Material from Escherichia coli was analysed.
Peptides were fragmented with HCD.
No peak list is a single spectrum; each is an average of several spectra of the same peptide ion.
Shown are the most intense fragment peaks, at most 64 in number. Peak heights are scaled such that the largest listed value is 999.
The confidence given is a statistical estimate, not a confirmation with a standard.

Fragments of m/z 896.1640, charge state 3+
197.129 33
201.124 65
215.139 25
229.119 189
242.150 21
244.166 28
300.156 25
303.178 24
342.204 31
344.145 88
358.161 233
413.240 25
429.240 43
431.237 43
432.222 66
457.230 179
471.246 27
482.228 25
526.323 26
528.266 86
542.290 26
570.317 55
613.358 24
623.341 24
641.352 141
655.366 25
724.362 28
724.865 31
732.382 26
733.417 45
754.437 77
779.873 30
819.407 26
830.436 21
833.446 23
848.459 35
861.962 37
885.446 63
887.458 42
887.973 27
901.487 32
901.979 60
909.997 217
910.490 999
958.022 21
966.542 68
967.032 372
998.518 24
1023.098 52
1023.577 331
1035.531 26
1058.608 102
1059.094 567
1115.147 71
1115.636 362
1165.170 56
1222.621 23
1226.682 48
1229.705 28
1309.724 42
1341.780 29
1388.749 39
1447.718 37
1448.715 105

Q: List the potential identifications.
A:
1. LDEVIALLPGAERPTILPLAGDQ[Deamidated]QR - strong
2. LDEVIALLPGAERPTILPLAGDQQ[Deamidated]R - very weak
The doubt is over which residue is modified.

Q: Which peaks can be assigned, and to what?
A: 197.129 internal TI-H2O; 201.124 a2+; 215.139 internal TI; 229.119 b2+; 242.150 internal LAG; 303.178 y2+; 342.204 internal EVI; 344.145 internal DEV; 358.161 b3+; 413.240 internal EVIA; 429.240 a4+; 432.222 y3+; 457.230 b4+; 570.317 b5+; 613.358 a6+; 623.341 b6-H2O+; 641.352 b6+; 655.366 y12++; 733.417 y13++; 754.437 b7+; 833.446 y15++; 861.962 y16++; 885.446 y8+; 901.487 y17-H2O++; 901.979 y17-NH3++; 910.490 y17++; 958.022 y18-H2O++; 967.032 y18++; 998.518 y9+; 1023.577 y19++; 1059.094 y20++; 1115.636 y21++; 1165.170 y22++; 1229.705 y23++; 1309.724 y12+